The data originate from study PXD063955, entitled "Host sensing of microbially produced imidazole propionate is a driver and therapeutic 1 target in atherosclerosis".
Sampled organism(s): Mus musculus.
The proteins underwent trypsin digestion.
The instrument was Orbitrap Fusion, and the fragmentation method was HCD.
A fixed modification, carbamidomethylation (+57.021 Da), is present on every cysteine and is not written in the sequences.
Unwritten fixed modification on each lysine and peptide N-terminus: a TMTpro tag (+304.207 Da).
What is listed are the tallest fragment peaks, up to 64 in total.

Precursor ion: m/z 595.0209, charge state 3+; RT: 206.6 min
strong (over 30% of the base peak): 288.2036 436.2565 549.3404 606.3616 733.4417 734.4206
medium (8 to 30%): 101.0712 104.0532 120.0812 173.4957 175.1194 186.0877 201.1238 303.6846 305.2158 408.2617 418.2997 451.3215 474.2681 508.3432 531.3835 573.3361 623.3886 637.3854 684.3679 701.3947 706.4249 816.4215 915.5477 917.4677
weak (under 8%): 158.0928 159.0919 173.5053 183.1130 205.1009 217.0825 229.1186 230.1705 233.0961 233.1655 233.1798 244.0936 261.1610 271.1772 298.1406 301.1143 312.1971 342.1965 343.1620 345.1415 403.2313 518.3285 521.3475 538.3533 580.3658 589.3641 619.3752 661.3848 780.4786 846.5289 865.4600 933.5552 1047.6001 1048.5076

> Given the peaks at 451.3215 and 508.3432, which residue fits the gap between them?
For a gap of 57.0217, the match is glycine (G), with residue mass 57.0215.

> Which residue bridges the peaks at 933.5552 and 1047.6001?
Observed difference: 114.0449. Matching residue: asparagine (N). Residue mass: 114.0429.

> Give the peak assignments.
y1 451.32
y2 508.34
y3 637.39
b1 418.30
b2 531.38
b4 733.44
b5 846.53
b6 933.56
b7 1047.60
y3-H2O 619.38
b6-H2O 915.55
cleaved tag 305.22

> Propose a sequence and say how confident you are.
{"LISDLSNVEGK": 0.99}

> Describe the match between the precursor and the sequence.
m/z calculated: 595.0201. Resulting error: +1.4 ppm.

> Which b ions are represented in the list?
b1, b2, b4, b5, b6 and b7.

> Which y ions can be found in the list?
y1, y2 and y3.